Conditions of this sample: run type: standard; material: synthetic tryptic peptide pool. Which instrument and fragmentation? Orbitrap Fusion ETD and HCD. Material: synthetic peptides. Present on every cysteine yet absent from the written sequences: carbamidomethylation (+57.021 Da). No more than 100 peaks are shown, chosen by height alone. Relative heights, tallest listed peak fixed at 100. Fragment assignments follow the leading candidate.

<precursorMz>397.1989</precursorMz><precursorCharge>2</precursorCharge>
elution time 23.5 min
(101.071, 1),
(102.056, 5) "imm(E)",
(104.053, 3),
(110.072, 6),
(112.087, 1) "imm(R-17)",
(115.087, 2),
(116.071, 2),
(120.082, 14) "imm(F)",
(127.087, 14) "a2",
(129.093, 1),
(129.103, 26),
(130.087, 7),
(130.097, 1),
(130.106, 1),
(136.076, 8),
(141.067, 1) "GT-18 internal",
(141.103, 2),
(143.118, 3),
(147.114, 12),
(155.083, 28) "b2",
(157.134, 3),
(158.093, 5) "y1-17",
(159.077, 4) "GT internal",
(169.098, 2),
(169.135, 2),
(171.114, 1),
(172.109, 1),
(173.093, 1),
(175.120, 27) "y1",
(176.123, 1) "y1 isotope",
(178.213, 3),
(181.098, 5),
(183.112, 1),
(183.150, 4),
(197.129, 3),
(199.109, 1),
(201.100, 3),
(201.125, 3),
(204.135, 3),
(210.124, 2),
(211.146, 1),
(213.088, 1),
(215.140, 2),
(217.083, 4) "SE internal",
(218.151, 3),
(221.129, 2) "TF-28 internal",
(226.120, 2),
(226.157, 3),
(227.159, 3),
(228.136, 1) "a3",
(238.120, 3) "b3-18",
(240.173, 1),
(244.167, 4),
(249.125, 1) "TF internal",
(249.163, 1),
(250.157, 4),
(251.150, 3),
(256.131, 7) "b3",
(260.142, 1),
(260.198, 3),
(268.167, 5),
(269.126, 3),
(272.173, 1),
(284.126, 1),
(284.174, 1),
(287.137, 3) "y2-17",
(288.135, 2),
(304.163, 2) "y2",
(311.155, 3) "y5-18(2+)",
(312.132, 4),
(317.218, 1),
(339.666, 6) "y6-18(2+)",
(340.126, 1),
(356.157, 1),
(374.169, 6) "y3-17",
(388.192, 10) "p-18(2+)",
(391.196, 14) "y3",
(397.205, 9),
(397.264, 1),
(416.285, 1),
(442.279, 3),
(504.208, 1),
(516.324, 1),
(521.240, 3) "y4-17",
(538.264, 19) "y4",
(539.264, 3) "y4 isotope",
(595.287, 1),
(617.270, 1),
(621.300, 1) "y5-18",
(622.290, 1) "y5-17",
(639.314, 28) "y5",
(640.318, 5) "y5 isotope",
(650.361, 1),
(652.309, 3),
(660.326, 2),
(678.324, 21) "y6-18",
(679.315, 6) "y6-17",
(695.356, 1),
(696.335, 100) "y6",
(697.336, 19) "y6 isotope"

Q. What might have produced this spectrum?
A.
* PGTFSER - 99%

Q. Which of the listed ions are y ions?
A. y1, y2, y3, y4, y5 and y6.

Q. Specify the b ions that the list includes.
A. b2 and b3.